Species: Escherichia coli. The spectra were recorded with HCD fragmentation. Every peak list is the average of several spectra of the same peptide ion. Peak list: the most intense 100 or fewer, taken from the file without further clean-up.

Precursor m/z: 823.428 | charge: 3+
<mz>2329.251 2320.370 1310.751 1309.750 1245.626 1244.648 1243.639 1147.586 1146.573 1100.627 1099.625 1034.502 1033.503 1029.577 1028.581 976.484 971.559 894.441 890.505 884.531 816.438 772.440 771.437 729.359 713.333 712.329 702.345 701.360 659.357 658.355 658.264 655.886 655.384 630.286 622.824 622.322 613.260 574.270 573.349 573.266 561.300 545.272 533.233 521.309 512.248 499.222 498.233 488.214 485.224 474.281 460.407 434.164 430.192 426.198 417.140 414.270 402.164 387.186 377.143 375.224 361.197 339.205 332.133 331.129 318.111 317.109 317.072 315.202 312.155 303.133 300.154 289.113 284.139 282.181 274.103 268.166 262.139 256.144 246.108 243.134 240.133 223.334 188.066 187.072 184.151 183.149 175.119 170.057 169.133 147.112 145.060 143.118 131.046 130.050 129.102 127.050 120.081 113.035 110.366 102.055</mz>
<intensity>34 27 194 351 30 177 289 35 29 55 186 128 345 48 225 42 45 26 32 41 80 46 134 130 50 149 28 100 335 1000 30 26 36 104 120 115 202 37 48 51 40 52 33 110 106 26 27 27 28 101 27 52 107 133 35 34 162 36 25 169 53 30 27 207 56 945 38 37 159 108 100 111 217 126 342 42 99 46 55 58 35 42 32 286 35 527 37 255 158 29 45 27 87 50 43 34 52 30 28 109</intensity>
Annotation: 658.355 [y5], 1309.750 [y12], 274.103 [b3], 659.357 [y5 iso1], 1028.581 [y9], 1310.751 [y12 iso1], 1099.625 [y10], 375.224 [y3], 771.437 [y6], 282.181 [int(PLA)], 102.055 [imm. E], 512.248 [int(PWID)], 300.154 [int(GEL)], 262.139 [y2], 246.108 [a3], 1100.627 [y10 iso1], 120.081 [imm. F], 1029.577 [y9 iso1], 772.440 [y6 iso1], 145.060 [b2], 971.559 [y8], 129.102 [y1-18], 884.531 [y7], 561.300 [y4], 387.186 [b4], 655.384 [y12^2], 127.050 [b2-18], 339.205 [int(PLAG)], 147.112 [y1], 655.886 [y12^2 iso1]
Putative peptide: SGELPVD(+43.99)NFGVPLAGSLIPWIDK
Assignment confidence: 99%
Other possibilities: none found
Calculated monoisotopic mass: 2467.2635 Da
Cleavages seen: 14 of 22
Species: Escherichia coli